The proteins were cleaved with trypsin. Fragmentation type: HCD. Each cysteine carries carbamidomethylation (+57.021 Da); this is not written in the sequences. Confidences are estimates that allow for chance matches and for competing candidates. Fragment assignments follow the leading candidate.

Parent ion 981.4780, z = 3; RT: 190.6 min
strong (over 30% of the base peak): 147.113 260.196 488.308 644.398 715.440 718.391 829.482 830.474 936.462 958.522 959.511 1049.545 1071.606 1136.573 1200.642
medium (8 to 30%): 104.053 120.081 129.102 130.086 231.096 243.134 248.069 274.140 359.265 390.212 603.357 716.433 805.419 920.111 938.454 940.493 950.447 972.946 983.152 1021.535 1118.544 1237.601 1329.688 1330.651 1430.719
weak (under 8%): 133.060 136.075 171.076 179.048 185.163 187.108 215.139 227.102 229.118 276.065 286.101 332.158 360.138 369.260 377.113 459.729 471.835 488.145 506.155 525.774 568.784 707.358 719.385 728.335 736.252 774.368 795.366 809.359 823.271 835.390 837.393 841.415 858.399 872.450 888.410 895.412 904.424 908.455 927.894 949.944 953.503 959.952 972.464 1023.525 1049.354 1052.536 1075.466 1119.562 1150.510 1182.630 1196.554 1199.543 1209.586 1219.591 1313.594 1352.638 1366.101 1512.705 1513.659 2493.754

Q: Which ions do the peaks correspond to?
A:
- y1 +K, 147.113
- y2 +L, 260.196
- y3 +V, 359.265
- y4 +E, 488.308
- y6 +GV, 644.398
- y7 +A, 715.440
- y8 +N, 829.482
- y9 +E, 958.522
- y10 +L, 1071.606
- y11 +E, 1200.642
- y12 +E, 1329.688
- y13 +T, 1430.719
- b3 +VLR, 369.260
- b5 +SF, 603.357
- b6 +D, 718.391
- b7 +S, 805.419
- b8 +M, 936.462
- b9 +I, 1049.545
- b10 +S, 1136.573
- b10²⁺, 568.784
- b12 +TN(deam), 1352.638
- b13 +C, 1512.705
- y1-H2O, 129.102
- y1-NH3, 130.086
- y9-H2O, 940.493
- y11-H2O, 1182.630
- y13-NH3²⁺, 707.358
- y16-NH3²⁺, 895.412
- b8-H2O²⁺, 459.729
- b10-NH3, 1119.562
- b16-NH3²⁺, 927.894
- a2, 185.163
- EL-CO internal, 215.139
- VE internal, 229.118
- TE internal, 231.096
- EL internal, 243.134
- N(deam)C-CO internal, 248.069
- N(deam)C internal, 276.065
- TEE internal, 360.138
- TN(deam)C internal, 377.113
- N(deam)CTE internal, 506.155
- Imm-M, 104.053
- Imm-F, 120.081

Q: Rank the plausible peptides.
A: VLRSFDSMISTN(deam)CTEELENAGVEVLK
Chance of being right: 98%
Other candidates: nothing close

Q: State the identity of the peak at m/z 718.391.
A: Ion: b6. m/z: 718.391. Corresponds to the first 6 residues (VLRSFD), charge 1+.

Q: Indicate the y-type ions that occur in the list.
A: y1, y2, y3, y4, y6, y7, y8, y9, y10, y11, y12 and y13.

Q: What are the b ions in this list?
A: b3, b5, b6, b7, b8, b9, b10, b12 and b13.